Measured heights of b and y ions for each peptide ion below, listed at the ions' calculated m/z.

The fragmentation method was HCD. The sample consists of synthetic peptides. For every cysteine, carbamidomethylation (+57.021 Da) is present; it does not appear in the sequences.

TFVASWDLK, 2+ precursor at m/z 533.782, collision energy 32
(147.113,10)[y1] (249.123,73)[b2] (260.197,17)[y2]
(348.192,10)[b3] (375.224,11)[y3] (419.229,3)[b4]
(561.303,9)[y4] (648.335,26)[y5] (719.372,70)[y6]
(818.441,100)[y7] (965.509,4)[y8]

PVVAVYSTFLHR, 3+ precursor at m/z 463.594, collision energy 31
(156.593,6)[y2++] (175.119,59)[y1] (197.128,79)[b2]
(213.135,7)[y3++] (286.669,20)[y4++] (296.197,44)[b3]
(312.178,58)[y2] (337.193,17)[y5++] (367.234,99)[b4]
(380.709,18)[y6++] (425.262,94)[y3] (462.240,22)[y7++]
(466.302,68)[b5] (511.775,21)[y8++] (547.293,20)[y9++]
(572.330,90)[y4] (596.827,18)[y10++] (629.366,23)[b6]
(673.378,66)[y5] (716.398,5)[b7] (760.410,100)[y6]
(923.473,64)[y7] (1022.542,20)[y8] (1093.579,16)[y9]

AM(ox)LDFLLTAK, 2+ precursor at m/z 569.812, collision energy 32
(147.113,14)[y1] (218.150,15)[y2] (219.080,60)[b2]
(319.198,29)[y3] (332.164,8)[b3] (432.282,19)[y4]
(447.191,4)[b4] (534.294,7)[y9++] (545.366,13)[y5]
(594.259,2)[b5] (692.434,28)[y6] (707.343,1)[b6]
(807.461,55)[y7] (920.545,100)[y8]

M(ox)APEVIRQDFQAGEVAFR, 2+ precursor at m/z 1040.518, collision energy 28
(175.119,50)[y1] (818.434,25)[y14++] (1024.521,100)[y9]
(1056.514,50)[b9]

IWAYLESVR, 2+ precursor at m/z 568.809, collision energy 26
(175.119,1)[y1] (300.171,35)[b2] (361.219,3)[y3]
(371.208,12)[b3] (490.262,8)[y4] (512.267,6)[y8++]
(534.271,2)[b4] (603.346,14)[y5] (766.409,28)[y6]
(837.446,100)[y7] (1023.526,13)[y8]

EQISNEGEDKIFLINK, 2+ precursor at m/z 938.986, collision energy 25
(147.113,16)[y1] (258.108,35)[b2] (261.156,100)[y2]
(371.193,23)[b3] (374.240,47)[y3] (487.324,32)[y4]
(634.392,26)[y5] (701.310,15)[b6] (753.894,38)[y13++]
(810.436,42)[y14++] (874.465,18)[y15++] (887.374,19)[b8]
(1176.662,41)[y10] (1243.580,29)[b11] (1419.748,16)[y12]
(1503.733,24)[b13] (1506.780,44)[y13] (1616.817,34)[b14]

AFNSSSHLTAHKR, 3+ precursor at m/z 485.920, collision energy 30
(175.119,11)[y1] (219.113,15)[b2] (303.214,3)[y2]
(333.156,2)[b3] (431.754,9)[y7++] (440.273,4)[y3]
(475.270,8)[y8++] (511.310,7)[y4] (518.786,14)[y9++]
(562.302,37)[y10++] (612.358,19)[y5] (619.323,100)[y11++]
(692.858,10)[y12++] (725.442,12)[y6] (862.501,6)[y7]
(949.533,4)[y8]

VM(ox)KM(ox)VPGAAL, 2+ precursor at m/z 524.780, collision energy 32
(132.102,77)[y1] (203.139,90)[y2] (247.111,34)[b2]
(274.176,5)[y3] (331.198,3)[y4] (375.206,36)[b3]
(388.196,5)[b7++] (423.714,40)[b8++] (428.250,100)[y5]
(459.233,17)[b9++] (522.241,30)[b4] (527.319,7)[y6]
(621.310,42)[b5] (802.449,27)[y8] (846.421,37)[b8]
(917.458,16)[b9] (949.485,7)[y9]

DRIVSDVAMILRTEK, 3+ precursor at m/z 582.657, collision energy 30
(147.113,38)[y1] (272.135,3)[b2] (323.698,5)[y5++]
(343.677,7)[b6++] (377.203,5)[y3] (380.240,16)[y6++]
(385.219,6)[b3] (393.211,9)[b7++] (428.730,15)[b8++]
(445.760,29)[y7++] (481.279,29)[y8++] (484.288,8)[b4]
(530.813,18)[y9++] (533.304,19)[y4] (550.792,2)[b10++]
(571.320,7)[b5] (646.388,56)[y5] (681.376,5)[y12++]
(685.385,9)[b12++] (686.347,100)[b6] (737.919,5)[y13++]
(759.472,55)[y6] (785.415,51)[b7] (800.430,29)[b14++]
(856.452,57)[b8] (890.513,44)[y7] (961.550,22)[y8]
(987.493,23)[b9]

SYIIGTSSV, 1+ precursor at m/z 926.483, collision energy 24
(205.118,3)[y2] (251.103,15)[b2] (292.150,5)[y3]
(364.187,86)[b3] (393.198,8)[y4] (450.219,36)[y5]
(477.271,42)[b4] (534.292,25)[b5] (563.304,100)[y6]
(635.340,48)[b6] (676.388,29)[y7] (722.372,22)[b7]
(809.404,15)[b8]